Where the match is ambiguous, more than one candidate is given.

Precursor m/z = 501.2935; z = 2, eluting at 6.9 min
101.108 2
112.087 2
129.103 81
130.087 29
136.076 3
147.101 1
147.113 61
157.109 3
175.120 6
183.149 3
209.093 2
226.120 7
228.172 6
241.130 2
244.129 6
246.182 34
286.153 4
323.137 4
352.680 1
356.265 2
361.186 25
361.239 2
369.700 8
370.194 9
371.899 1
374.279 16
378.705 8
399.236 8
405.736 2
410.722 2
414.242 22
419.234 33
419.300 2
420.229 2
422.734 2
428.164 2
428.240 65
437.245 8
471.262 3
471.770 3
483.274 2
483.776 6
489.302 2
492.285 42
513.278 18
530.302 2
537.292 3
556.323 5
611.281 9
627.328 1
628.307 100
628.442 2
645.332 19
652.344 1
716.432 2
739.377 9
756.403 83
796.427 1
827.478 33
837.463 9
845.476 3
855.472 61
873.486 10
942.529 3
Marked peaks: 101.108 is Imm-K, 112.087 is Imm-R-NH3, 129.103 is y1-H2O, 130.087 is y1-NH3, 147.113 is y1, 228.172 is y2-H2O, 244.129 is int. DK, 246.182 is y2, 286.153 is b2, 356.265 is y3-H2O, 369.700 is b6-H2O 2+, 370.194 is b6-NH3 2+, 374.279 is y3, 378.705 is b6 2+, 399.236 is b3, 419.234 is b7-H2O 2+, 428.240 is b7 2+, 489.302 is y4, 492.285 is prec-H2O 2+, 513.278 is b4, 611.281 is b5-NH3, 628.307 is b5, 716.432 is y6, 739.377 is b6-NH3, 756.403 is b6, 827.478 is a7, 837.463 is b7-H2O, 845.476 is y7, 855.472 is b7
Proposed peptide: RELNDKVK
Probability correct: 0.99
Modified residues: none; Cleavages seen: 7 of 7; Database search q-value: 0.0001

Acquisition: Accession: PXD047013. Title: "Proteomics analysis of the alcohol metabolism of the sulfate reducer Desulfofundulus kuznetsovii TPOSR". Sample source (organism): Desulfofundulus sp. TPOSR. Recorded for this sample: strain: TPOSR (DSM 110707); genome: GCF_011393055.1; material: cells; treatment: lactate (20 mM) as electron donor; time: mid-exponential phase. The protein sample was treated with trypsin for digestion. The peptide ions were fragmented by HCD; the mass spectrometer was Orbitrap Exploris 480.